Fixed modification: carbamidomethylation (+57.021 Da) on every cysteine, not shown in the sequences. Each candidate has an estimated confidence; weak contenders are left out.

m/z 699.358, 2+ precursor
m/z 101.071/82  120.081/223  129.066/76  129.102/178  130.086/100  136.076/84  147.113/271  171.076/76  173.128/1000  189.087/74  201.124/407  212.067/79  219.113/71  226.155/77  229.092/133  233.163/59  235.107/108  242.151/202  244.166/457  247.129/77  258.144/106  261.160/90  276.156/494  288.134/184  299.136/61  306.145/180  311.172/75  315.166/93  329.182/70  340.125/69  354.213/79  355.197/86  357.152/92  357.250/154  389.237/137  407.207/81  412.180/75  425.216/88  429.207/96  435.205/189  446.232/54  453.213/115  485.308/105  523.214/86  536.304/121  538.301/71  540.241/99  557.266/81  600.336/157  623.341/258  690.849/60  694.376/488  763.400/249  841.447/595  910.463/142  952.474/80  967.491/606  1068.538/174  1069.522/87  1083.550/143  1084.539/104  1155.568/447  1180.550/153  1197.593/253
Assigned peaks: nothing assigned
Possible peptides: unidentified
Precursor neutral mass: 1396.701 Da

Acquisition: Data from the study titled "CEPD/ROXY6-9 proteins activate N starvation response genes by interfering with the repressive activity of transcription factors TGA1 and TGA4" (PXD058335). The sample derives from Arabidopsis thaliana. Sample details: strain: Col-0; material: root; treatment: biotin 150 µM, 1 h; extract: streptavidin pull-down of biotinylated proteins. The digesting enzyme was trypsin. Acquired on Q Exactive HF. Multiply charged fragments may be listed at their singly charged m/z, since the data were charge-deconvoluted.